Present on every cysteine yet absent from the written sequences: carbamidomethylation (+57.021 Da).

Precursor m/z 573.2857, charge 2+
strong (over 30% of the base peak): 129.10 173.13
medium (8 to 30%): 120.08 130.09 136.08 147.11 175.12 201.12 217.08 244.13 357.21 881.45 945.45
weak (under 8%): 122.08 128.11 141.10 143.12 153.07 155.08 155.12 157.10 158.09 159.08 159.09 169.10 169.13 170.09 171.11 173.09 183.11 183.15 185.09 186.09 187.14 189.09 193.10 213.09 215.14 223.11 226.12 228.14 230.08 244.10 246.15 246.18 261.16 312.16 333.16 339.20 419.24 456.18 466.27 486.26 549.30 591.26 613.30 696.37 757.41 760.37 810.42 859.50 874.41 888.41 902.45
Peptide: TVANFM(ox)GYVK [0.99]
Calculated mass: 1144.5587 Da | Precursor error: -1.6 ppm | Explained intensity: 63% | Bonds covered: 7 of 9 | From protein: Peptidyl-prolyl cis-trans isomerase (ppiA, Q1LPF7) | Location: 62-71 | Protein's organism: Cupriavidus metallidurans | Order not fixed by the main ion series: T1-V2, G7-Y8
Matched peaks: 173.13 a2, 129.10 y1-H2O, 201.12 b2, 881.45 y8-CH4SO, 945.45 y8, 147.11 y1, 136.08 immonium Y, 120.08 immonium F, 130.09 y1-NH3, 696.37 y6-CH4SO, 466.27 y4, 760.37 y6, 246.18 y2, 810.42 y7-CH4SO, 186.09 internal AN, 874.41 y7, 143.12 internal VA-CO, 549.30 y5-CH4SO, 613.30 y5, 171.11 internal VA, 333.16 internal ANF, 183.11 b2-H2O

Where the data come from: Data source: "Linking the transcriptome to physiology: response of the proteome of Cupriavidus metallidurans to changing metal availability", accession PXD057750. This sample is of Cupriavidus metallidurans CH34 origin. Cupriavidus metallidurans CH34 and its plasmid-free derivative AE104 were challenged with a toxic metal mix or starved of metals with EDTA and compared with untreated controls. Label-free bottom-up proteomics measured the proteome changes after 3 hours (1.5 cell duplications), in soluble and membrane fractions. Protease: trypsin. Peptides were fragmented with HCD and the spectra were recorded on Orbitrap Exploris 480.